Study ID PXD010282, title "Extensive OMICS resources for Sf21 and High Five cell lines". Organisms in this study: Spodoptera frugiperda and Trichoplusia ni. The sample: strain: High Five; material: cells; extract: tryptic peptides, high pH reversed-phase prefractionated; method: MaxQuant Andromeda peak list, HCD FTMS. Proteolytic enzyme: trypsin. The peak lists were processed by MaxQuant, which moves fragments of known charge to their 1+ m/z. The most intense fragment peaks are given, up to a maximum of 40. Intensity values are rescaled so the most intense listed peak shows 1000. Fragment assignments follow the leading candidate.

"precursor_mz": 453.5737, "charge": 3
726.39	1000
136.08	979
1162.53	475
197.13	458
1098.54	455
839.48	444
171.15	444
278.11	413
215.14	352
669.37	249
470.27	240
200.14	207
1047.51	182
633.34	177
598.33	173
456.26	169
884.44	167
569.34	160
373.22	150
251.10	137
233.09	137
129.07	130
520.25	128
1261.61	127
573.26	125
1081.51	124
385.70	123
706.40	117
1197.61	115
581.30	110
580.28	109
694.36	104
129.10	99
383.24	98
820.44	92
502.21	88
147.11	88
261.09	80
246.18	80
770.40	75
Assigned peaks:
- y1 +K, 147.11
- y2 +V, 246.18
- y3 +H, 383.24
- y4 +S, 470.27
- y5 +Q, 598.33
- y6 +A, 669.37
- y7 +G, 726.39
- y8 +L, 839.48
- y1-18, 129.10
- y5-17, 581.30
- a2, 215.14
- internal GA, 129.07
- internal YN, 278.11
- imm(Y), 136.08
Possible peptides: {"EIYNLGAQSHVK": 0.99}
PTMs: none; Formula: C60H95N17O19; Calculated monoisotopic mass: 1357.6990 Da; Mass error: +0.2 ppm; Bond coverage: 8 of 11; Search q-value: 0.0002; Neutral mass: 1357.699 Da; Order taken from the database: E1-N4